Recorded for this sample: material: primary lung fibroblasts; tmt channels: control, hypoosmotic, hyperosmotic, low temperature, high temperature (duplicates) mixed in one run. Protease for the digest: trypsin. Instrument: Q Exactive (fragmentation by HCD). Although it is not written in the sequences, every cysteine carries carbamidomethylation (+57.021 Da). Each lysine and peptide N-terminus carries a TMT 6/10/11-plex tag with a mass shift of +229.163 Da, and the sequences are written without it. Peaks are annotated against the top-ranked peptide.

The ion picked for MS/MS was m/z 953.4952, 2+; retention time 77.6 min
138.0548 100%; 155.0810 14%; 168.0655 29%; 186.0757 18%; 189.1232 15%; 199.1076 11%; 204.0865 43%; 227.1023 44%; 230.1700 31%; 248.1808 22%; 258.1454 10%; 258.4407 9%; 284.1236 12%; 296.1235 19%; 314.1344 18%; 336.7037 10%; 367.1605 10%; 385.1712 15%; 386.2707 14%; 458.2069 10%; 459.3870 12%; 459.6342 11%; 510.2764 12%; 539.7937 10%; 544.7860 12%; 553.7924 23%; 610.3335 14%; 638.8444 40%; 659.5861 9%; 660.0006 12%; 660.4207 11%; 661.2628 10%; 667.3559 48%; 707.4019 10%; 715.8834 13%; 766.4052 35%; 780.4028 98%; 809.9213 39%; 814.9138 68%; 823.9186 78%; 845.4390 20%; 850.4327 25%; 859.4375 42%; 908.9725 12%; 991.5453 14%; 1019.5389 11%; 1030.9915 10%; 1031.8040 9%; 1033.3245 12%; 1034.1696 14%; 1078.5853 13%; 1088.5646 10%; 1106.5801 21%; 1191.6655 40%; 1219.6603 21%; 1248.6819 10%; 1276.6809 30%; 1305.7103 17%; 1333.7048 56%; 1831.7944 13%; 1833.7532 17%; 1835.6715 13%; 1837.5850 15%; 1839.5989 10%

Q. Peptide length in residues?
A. It contains 18 residues.

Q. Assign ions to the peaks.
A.
155.0810: int(GP)
189.1232: y2
199.1076: int(PE-CO)
227.1023: int(PE)
230.1700: cleaved tag
258.1454: int(SLG)
284.1236: int(GPE)
296.1235: int(PES-H2O)
314.1344: int(PES)
385.1712: int(PESA)
386.2707: b1
544.7860: b9-H2O++
553.7924: b9++
610.3335: b10++
638.8444: b11++
667.3559: b12++
707.4019: b4
715.8834: b13++
780.4028: b14++
814.9138: b15-H2O++
823.9186: b15++
850.4327: b16-H2O++
859.4375: b16++
908.9725: b17++
991.5453: a8
1019.5389: b8
1078.5853: a9
1088.5646: b9-H2O
1106.5801: b9
1191.6655: a10
1219.6603: b10
1248.6819: a11
1276.6809: b11
1305.7103: a12
1333.7048: b12

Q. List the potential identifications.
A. RYASGPSASLGGPESAVA
How sure: 99%

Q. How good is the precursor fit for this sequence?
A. m/z (calc) = 953.4970; error = -1.9 ppm.